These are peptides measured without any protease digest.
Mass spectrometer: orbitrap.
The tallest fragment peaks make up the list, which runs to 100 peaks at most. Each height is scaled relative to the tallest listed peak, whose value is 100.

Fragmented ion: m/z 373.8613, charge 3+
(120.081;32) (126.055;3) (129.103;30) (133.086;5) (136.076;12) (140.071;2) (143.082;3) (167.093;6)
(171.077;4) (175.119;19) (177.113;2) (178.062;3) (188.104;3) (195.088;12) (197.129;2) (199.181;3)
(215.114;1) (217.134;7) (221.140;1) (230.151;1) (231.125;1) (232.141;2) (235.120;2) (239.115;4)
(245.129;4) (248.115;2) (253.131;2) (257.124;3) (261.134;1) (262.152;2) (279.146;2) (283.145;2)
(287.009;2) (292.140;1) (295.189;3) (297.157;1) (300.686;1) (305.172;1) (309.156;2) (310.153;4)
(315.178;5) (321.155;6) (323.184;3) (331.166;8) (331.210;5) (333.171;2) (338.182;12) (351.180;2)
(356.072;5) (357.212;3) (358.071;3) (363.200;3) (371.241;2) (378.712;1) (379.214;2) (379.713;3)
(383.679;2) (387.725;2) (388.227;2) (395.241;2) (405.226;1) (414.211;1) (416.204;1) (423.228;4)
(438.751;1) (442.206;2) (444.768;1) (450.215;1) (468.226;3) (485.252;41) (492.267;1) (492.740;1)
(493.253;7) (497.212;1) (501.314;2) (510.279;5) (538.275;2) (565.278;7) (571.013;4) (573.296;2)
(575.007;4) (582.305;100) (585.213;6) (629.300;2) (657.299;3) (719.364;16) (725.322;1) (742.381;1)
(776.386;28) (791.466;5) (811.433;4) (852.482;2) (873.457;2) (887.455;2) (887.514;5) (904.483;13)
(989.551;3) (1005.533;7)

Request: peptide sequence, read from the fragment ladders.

The precursor, m/z 373.8613 with charge state 3+, has neutral mass 1118.562 Da.

y series, read from the C-terminus, starting from water plus a proton (19.018):
y1 175.119: +156.101 = R
y2 338.182: +163.063 = Y
y3 485.252: +147.070 = F
y4 582.305: +97.053 = P
y5 719.364: +137.059 = H
y6 776.386: +57.022 = G
y7 904.483: +128.097 = K
y8 1005.533: +101.050 = T
From the last y ion to the whole peptide (MH+): 114.04 = N

The match is the peptide NTKGHPFYR. Its calculated mass is 1118.562 Da.

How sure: very strong
Marked peaks:
- immonium F, 120.081
- immonium Y, 136.076
- internal-GH-CO, 167.093
- y1, 175.119
- a2, 188.104
- internal-GH, 195.088
- internal-PF-CO, 217.134
- internal-TK, 230.151
- internal-HP, 235.120
- internal-PF, 245.129
- y4-NH3^2, 283.145
- internal-GHP, 292.140
- y2-NH3, 321.155
- internal-KGH, 323.184
- y2, 338.182
- y3-NH3, 468.226
- y3, 485.252
- a5, 510.279
- b5, 538.275
- y4-NH3, 565.278
- y4, 582.305
- y5, 719.364
- y6, 776.386
- y7-NH3, 887.455
- y7, 904.483
- y8, 1005.533